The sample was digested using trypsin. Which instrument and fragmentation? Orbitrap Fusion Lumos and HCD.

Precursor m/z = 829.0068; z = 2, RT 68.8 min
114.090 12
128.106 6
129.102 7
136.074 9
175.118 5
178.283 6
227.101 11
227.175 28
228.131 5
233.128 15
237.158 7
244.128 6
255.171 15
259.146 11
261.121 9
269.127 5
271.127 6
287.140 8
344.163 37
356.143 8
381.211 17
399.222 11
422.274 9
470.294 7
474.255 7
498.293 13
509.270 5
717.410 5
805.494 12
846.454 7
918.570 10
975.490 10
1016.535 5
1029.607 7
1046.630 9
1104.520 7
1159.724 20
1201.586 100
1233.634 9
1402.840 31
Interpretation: [Acetyl]-VISGVLQLGNIVFKK (fairly confident)
Calculated monoisotopic mass: 1655.9974 Da
Bond coverage: 7 of 14
Order not shown by the fragments: V1-I2, S3-G4, G9-V12, F13-K15
Peak identities: 114.090 is a1+, 129.102 is y1-H2O+, 227.175 is a2+, 237.158 is b2-H2O+, 244.128 is internal SGV, 255.171 is b2+, 381.211 is b4-H2O+, 399.222 is b4+, 422.274 is y3+, 470.294 is a5+, 498.293 is b5+, 805.494 is y7+, 918.570 is y8+, 1029.607 is y9-NH3+, 1046.630 is y9+, 1159.724 is y10+, 1402.840 is y13+